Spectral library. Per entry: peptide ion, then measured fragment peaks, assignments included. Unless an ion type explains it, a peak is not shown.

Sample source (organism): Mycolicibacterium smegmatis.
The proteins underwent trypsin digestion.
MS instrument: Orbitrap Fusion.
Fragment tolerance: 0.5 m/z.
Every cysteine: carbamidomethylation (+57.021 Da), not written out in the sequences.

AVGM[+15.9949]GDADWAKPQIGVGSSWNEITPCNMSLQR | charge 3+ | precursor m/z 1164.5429
159.12	24	immonium W
171.11	18	b_2
175.18	31	y_1
200.17	8	a_3
228.17	22	b_3
375.21	10	b_4
503.45	44	y_4 or y_8^2
634.34	11	y_5
672.46	11	b_13^2
733.34	11	b_8
748.43	12	y_6
919.45	11	b_9
1005.50	100	y_8
1006.48	49	y_8+i
1106.56	59	y_9
1107.53	27	y_9+i
1187.82	12	y_21^2
1219.66	24	y_10
1220.63	12	y_10+i
How sure: 0.99

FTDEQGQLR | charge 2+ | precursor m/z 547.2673
157.15	12	y_1-H2O
158.06	15	y_1-NH3
175.16	30	y_1
221.15	57	a_2
231.13	8	b_2-H2O
249.11	12	b_2
271.21	12	y_2-NH3
288.26	28	y_2
346.26	14	b_3-H2O
399.26	5	y_3-NH3
473.30	53	y_4
474.28	12	y_4+i
584.39	12	y_5-NH3
601.29	38	y_5
602.14	10	y_5+i
712.41	20	y_6-H2O
730.35	36	y_6
731.42	7	y_6+i
827.44	4	y_7-H2O
828.39	5	y_7-NH3
845.49	100	y_7
846.49	21	y_7+i
929.47	4	y_8-NH3
946.43	34	y_8
947.38	10	y_8+i
How sure: 0.99

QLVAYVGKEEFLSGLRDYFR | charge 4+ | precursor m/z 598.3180
120.24	4	immonium F
136.08	48	immonium Y
157.12	6	y_1-H2O
175.14	20	y_1
214.15	19	a_2
224.12	16	b_2-H2O
242.21	6	b_2
323.20	12	b_3-H2O
324.18	18	b_3-NH3
394.29	21	b_4-H2O
485.28	21	y_3
507.52	22	y_8^2
554.35	11	y_13^3
557.42	13	b_5-H2O
564.01	12	y_9^2
573.14	24	y_14^3
606.23	27	y_15^3
637.64	35	y_10^2
660.46	18	y_16^3
684.29	32	y_17^3
701.80	31	y_11^2
766.58	71	y_12^2
830.47	10	y_13^2
859.22	100	y_14^2
908.73	29	y_15^2
How sure: 0.99

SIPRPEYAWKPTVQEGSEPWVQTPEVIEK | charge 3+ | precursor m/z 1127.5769
129.10	61	y_1-H2O
147.12	37	y_1
159.04	23	immonium W
173.26	42	a_2
201.18	21	b_2
276.06	19	y_2 or b_5^2
389.31	36	y_3
454.27	34	b_4
488.30	22	y_4
714.38	100	y_6
715.26	25	y_6+i
815.50	23	y_7
818.53	24	b_14-H2O^2
827.45	27	b_14^2
914.44	23	b_8
920.64	42	b_16^2
928.41	21	y_16^2
1028.78	51	y_18^2 or b_18^2
1042.60	25	y_9
1100.52	64	b_9
1101.62	43	b_9+i
1170.00	21	b_20^2
1219.89	43	b_21^2
1228.67	67	y_10 or b_10
1325.80	42	y_11 or b_11
How sure: 0.99